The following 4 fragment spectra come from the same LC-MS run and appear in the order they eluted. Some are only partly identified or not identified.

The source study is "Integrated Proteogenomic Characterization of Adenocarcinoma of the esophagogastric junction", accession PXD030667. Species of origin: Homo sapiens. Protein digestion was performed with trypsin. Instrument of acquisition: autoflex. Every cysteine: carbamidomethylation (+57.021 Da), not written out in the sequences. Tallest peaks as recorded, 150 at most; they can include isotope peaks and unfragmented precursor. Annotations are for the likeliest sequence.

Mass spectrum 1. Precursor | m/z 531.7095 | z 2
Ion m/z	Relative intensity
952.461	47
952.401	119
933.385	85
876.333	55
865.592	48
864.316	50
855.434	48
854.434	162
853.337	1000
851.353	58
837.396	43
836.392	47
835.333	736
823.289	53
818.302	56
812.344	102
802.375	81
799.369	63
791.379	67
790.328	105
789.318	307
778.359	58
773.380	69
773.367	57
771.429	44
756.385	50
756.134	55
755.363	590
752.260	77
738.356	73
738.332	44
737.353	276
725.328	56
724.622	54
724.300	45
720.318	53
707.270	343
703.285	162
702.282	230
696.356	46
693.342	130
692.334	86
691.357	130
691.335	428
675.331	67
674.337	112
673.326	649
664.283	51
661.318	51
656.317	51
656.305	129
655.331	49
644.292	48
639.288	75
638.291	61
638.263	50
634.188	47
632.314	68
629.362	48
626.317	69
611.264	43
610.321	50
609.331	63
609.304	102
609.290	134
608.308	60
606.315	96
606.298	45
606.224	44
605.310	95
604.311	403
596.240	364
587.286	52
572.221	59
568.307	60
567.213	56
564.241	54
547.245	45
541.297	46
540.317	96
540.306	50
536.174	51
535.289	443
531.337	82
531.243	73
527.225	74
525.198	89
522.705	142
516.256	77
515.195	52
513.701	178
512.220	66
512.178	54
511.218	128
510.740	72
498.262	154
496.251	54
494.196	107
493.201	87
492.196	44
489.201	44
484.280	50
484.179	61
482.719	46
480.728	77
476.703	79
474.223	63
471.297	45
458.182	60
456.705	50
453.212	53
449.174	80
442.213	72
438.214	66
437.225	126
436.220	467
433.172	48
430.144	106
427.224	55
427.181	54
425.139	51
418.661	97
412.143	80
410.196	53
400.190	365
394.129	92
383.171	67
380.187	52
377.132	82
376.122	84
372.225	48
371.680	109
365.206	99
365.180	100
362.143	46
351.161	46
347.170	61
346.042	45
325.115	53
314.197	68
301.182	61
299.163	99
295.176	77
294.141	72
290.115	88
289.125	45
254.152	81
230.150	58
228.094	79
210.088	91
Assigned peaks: 436.220 -> y4; 535.289 -> y5; 691.335 -> y7-98; 604.311 -> y6-98; 789.318 -> y7; 702.282 -> y6; 703.285 -> y6 isotope; 522.705 -> parent-18^2; 437.225 -> y4 isotope; 790.328 -> y7 isotope; 365.180 -> y3; 605.310 -> y6-98 isotope; 692.334 -> y7-98 isotope; 933.385 -> y9; 294.141 -> y2; 347.170 -> y3-18; 638.291 -> y6-64; 458.182 -> y9-18^2; 230.150 -> y2-64; 778.359 -> y8-98; 876.333 -> y8; 372.225 -> y4-64; 482.719 -> parent-98^2
Sequence: (+42.01)-SGSSS(+79.97)VAAM(+15.99)K (very likely)
PTMs: acetylation on the N-terminus, phosphorylation on S5 and oxidation on M9; Monoisotopic mass: 1061.4100 Da; Cleavages seen: 8 of 9; Protein match: Guanine nucleotide-binding protein G(I)/G(S)/G(O) subunit gamma-5 (GNG5, P63218)

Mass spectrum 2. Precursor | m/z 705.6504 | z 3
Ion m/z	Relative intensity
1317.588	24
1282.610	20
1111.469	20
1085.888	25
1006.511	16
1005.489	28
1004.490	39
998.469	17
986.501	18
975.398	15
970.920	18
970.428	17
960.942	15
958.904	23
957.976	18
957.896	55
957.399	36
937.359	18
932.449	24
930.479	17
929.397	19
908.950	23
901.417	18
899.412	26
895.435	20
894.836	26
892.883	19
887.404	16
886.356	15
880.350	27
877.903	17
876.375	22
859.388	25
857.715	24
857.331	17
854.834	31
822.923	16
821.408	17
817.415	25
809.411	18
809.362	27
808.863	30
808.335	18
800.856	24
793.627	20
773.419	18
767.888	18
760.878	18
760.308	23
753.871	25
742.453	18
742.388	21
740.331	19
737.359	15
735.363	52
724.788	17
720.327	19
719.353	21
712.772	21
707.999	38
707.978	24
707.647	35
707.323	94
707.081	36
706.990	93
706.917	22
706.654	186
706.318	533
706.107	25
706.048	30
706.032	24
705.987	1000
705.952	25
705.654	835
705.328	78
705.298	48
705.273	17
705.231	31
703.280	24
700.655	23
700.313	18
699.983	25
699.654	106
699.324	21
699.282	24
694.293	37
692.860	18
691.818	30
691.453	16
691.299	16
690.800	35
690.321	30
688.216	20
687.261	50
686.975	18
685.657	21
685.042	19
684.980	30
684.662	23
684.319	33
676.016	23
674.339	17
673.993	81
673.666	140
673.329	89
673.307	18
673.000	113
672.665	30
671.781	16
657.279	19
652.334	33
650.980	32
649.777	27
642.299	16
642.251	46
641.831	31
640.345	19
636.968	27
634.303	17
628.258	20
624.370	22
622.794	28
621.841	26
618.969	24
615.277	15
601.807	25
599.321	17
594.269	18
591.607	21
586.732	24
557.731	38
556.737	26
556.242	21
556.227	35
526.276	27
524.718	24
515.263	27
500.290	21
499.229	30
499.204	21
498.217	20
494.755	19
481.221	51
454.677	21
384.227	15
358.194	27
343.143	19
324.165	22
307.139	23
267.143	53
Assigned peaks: 705.987 -> parent^3 isotope; 705.654 -> parent^3; 673.666 -> parent-98^3 2nd isotope; 673.000 -> parent-98^3; 699.654 -> parent-18^3; 673.329 -> parent-98^3 isotope; 735.363 -> b8; 481.221 -> b6-18; 1004.490 -> b11; 556.227 -> y9^2; 690.800 -> y12^2; 684.319 -> parent-64^3; 499.229 -> b6; 808.863 -> y14^2; 1005.489 -> b11 isotope; 809.362 -> y14^2 isotope; 699.983 -> parent-18^3 isotope; 499.204 -> y8-17^2; 1111.469 -> y9; 1282.610 -> y12-98; 343.143 -> b4; 740.331 -> y13^2; 700.313 -> parent-18^3 2nd isotope; 986.501 -> b11-18; 809.411 -> y15-98^2; 877.903 -> y16-18^2; 691.299 -> y12^2 isotope; 886.356 -> y7
Sequence: GPGMGVHVPATPQGS(+79.97)PM(+15.99)KDR (very likely)
PTMs: phosphorylation on S15 and oxidation on M17; Monoisotopic mass: 2113.9438 Da; Cleavages seen: 6 of 19; Protein match: Tubulin-specific chaperone cofactor E-like protein (TBCEL, Q5QJ74)

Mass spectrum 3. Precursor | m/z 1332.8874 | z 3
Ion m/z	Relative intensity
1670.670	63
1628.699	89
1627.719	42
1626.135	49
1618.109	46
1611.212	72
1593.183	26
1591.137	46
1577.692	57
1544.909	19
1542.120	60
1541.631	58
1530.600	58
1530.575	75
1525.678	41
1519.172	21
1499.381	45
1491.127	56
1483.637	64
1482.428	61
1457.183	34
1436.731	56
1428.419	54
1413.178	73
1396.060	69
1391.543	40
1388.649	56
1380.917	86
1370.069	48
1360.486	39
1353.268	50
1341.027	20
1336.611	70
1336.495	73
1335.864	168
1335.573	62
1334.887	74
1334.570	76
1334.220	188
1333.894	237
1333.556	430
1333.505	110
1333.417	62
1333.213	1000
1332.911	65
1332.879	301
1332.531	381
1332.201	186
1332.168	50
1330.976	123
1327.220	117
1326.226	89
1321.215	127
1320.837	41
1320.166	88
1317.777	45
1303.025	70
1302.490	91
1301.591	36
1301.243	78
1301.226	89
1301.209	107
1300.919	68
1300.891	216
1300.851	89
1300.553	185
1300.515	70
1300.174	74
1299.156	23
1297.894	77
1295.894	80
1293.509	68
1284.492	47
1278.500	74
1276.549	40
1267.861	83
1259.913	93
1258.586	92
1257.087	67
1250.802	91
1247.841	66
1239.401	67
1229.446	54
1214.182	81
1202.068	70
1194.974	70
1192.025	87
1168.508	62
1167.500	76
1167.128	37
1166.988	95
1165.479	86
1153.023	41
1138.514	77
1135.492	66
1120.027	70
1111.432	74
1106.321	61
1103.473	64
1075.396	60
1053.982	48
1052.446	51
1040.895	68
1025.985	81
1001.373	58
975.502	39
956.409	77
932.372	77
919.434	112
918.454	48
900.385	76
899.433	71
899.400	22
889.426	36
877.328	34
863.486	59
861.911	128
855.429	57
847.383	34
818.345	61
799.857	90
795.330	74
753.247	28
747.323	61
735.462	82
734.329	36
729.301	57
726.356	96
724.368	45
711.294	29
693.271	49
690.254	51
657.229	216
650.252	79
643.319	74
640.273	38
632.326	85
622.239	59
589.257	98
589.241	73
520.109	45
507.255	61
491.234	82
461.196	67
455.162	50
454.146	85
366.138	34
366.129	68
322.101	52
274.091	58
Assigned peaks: 1333.213 -> parent^3 isotope; 1333.556 -> parent^3 2nd isotope; 1332.879 -> parent^3; 1333.894 -> parent^3 3rd isotope; 1327.220 -> parent-17^3; 1165.479 -> y20-18^2; 589.241 -> b6; 747.323 -> b8; 818.345 -> b9; 1542.120 -> b30^2 isotope; 1541.631 -> b30^2; 729.301 -> b8-18; 1052.446 -> b21-17^2; 899.400 -> b10-18
Sequence: EEVSGSSAAVTENADSDRISDEANSNFNQGTENEQS(+79.97)K (toss-up); or EEVSGSSAAVTENADSDRISDEANSNFNQGT(+79.97)ENEQSK (long shot)

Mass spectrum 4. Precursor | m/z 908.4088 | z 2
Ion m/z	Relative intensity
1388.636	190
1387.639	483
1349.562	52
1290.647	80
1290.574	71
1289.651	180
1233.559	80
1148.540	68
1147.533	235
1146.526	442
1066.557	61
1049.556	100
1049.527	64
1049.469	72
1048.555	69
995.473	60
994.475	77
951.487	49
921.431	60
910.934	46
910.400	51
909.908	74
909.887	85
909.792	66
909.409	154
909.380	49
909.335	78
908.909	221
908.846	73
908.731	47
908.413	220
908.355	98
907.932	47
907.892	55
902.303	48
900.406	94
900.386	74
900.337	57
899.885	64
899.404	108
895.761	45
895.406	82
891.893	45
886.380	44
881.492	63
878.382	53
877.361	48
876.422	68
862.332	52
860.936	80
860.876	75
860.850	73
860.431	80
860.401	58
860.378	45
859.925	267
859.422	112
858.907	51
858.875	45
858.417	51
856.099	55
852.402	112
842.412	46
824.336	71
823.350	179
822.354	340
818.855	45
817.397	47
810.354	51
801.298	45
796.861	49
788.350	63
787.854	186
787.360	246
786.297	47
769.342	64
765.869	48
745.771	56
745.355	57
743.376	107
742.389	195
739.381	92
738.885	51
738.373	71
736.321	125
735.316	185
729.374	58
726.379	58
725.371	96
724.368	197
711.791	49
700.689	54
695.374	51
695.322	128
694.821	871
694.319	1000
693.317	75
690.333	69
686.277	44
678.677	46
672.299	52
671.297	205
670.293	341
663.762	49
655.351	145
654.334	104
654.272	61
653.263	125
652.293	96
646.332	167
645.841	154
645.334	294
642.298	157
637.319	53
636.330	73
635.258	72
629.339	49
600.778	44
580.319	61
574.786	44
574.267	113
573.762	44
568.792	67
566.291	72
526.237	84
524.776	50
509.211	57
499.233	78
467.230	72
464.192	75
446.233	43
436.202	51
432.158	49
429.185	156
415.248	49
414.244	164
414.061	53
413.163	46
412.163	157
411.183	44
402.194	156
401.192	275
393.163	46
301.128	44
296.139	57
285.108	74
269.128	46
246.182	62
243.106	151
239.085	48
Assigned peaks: 694.319 -> y14^2; 694.821 -> y14^2 isotope; 1387.639 -> y14; 1146.526 -> y11; 670.293 -> b7; 822.354 -> y8; 645.334 -> y14-98^2; 401.192 -> a4; 787.360 -> y15^2; 1147.533 -> y11 isotope; 908.909 -> parent^2 isotope; 908.413 -> parent^2; 671.297 -> b7 isotope; 724.368 -> y8-98; 1388.636 -> y14 isotope; 735.316 -> y7; 1289.651 -> y14-98; 414.244 -> y4; 642.298 -> a7; 412.163 -> b4-17; 429.185 -> b4; 402.194 -> a4 isotope; 645.841 -> y14-98^2 isotope; 909.409 -> parent^2 2nd isotope; 243.106 -> b3; 695.322 -> y14^2 2nd isotope; 653.263 -> b7-17; 736.321 -> y7 isotope; 859.422 -> parent-98^2; 899.404 -> parent-18^2; 725.371 -> y8-98 isotope; 652.293 -> b7-18; 526.237 -> b5; 895.406 -> b9; 1233.559 -> y12; 1290.647 -> y14-98 isotope; 994.475 -> b10; 900.386 -> parent-17^2 isotope; 909.908 -> parent^2 3rd isotope; 1049.469 -> y10; 566.291 -> int. PGSPQV; 1290.574 -> y13; 738.373 -> y15-98^2; 1048.555 -> y11-98; 1148.540 -> y11 2nd isotope; 899.885 -> parent-17^2; 654.272 -> b7-17 isotope; 580.319 -> y6-98; 995.473 -> b10 isotope; 921.431 -> y9; 726.379 -> y8-98 2nd isotope; 509.211 -> b5-17; 878.382 -> b9-17; 672.299 -> b7 2nd isotope; 524.776 -> y11-98^2; 415.248 -> y4 isotope; 951.487 -> y10-98; 413.163 -> b4-17 isotope; 573.762 -> y11^2; 301.128 -> int. NW; 411.183 -> b4-18
Sequence: AGNWPGSPQVSGPS(+79.97)PAAR (very likely); or AGNWPGSPQVS(+79.97)GPSPAAR (long shot)
PTMs: phosphorylation on S14; Monoisotopic mass: 1814.8101 Da; Cleavages seen: 10 of 17; Protein match: Mediator of RNA polymerase II transcription subunit 14 (MED14, O60244)